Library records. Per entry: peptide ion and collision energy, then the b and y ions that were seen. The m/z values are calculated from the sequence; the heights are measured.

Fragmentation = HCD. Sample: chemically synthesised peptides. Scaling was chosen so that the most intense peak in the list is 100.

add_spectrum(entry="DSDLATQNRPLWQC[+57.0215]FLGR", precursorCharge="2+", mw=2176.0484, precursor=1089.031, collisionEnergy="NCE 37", mz=np.array([175.119,203.066,232.140,318.093,345.224,431.177,492.293,502.214,603.262,652.324,666.853,723.875,780.382,787.904,838.428,873.946,930.489,966.461,973.465,988.002,1001.465,1031.518,1079.546,1176.598,1211.601,1397.681,1525.739]), intensity=np.array([18,2,7,39,6,10,7,9,4,10,5,5,12,5,4,7,100,15,4,5,12,67,4,59,6,5,4]), ion=["y1","b2","y2","b3","y3","b4","y4","b5","b6","y5","y10^2","y11^2","y6","y12^2","y13^2","y14^2","y15^2","y7","b16^2","y16^2","b9","y17^2","y8","y9","b11","b12","b13"])

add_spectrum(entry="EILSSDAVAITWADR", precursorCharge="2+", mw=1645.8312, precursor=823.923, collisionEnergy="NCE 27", mz=np.array([175.119,243.134,290.146,356.218,361.183,443.250,547.262,645.309,648.310,702.859,716.346,761.394,815.415,832.431,886.452,931.500,999.536,1002.537,1117.564,1204.596,1291.628,1404.712]), intensity=np.array([10,46,4,13,9,5,17,4,52,2,8,34,12,100,6,39,1,28,31,37,69,27]), ion=["y1","b2","y2","b3","y3","b4","y4","b6","y5","y13^2","b7","y6","b8","y7","b9","y8","b10","y9","y10","y11","y12","y13"])

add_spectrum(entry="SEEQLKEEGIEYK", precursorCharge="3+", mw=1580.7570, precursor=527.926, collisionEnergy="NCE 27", mz=np.array([147.113,217.082,310.176,346.124,422.706,439.219,474.183,498.256,552.303,554.798,587.267,609.324,618.827,683.348,738.367,747.870,844.405,867.409,995.504,1030.469,1108.589]), intensity=np.array([5,36,17,4,1,6,3,10,2,12,4,12,12,100,7,15,2,10,5,2,3]), ion=["y1","b2","y2","b3","b7^2","y3","b4","y8^2","y4","y9^2","b5","y5","y10^2","y11^2","y6","y12^2","b7","y7","y8","b9","y9"])

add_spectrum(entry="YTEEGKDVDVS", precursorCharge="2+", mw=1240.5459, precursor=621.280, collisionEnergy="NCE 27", mz=np.array([106.050,205.118,265.118,519.225,523.203,568.759,719.357,823.347,848.400,922.415,977.442,1037.442,1078.490,1136.511]), intensity=np.array([18,14,29,17,7,6,17,5,15,12,36,100,12,8]), ion=["y1","y2","b2","b9^2","b4","b10^2","y7","b7","y8","b8","y9","b9","y10","b10"])

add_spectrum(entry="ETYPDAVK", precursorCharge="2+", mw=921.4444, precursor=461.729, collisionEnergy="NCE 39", mz=np.array([147.113,231.098,246.181,265.153,317.218,346.684,432.245,529.298,692.361,793.409]), intensity=np.array([41,7,24,25,42,1,33,100,11,1]), ion=["y1","b2","y2","y5^2","y3","y6^2","y4","y5","y6","y7"])

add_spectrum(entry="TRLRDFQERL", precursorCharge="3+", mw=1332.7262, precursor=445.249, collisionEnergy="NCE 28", mz=np.array([132.102,258.156,264.174,288.203,321.688,346.690,371.240,395.222,417.246,459.251,482.254,523.773,538.796,545.304,601.823,692.373,807.400]), intensity=np.array([21,8,14,18,100,1,7,8,33,18,19,45,66,32,4,47,8]), ion=["y1","b2","b4^2","y2","b5^2","y5^2","b3","b6^2","y3","b7^2","y7^2","b8^2","y8^2","y4","b9^2","y5","y6"])

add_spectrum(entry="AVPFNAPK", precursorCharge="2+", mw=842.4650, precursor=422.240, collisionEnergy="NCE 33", mz=np.array([147.113,171.113,244.166,315.203,337.187,429.246,576.314,673.367]), intensity=np.array([15,22,67,20,100,39,70,64]), ion=["y1","b2","y2","y3","y6^2","y4","y5","y6"])

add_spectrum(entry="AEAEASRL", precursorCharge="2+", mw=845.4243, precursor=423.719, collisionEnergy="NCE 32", mz=np.array([132.102,201.087,272.124,288.203,375.235,446.272,575.315,646.352,775.394]), intensity=np.array([3,56,9,6,13,47,33,100,6]), ion=["y1","b2","b3","y2","y3","y4","y5","y6","y7"])

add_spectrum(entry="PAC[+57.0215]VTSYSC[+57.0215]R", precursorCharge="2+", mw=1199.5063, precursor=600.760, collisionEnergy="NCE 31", mz=np.array([169.097,175.119,329.128,335.150,422.182,428.196,516.716,529.244,552.234,585.245,672.277,773.325,872.393,1032.424,1103.461]), intensity=np.array([35,6,57,3,9,13,6,4,1,12,35,100,50,67,43]), ion=["b2","y1","b3","y2","y3","b4","y8^2","b5","y9^2","y4","y5","y6","y7","y8","y9"])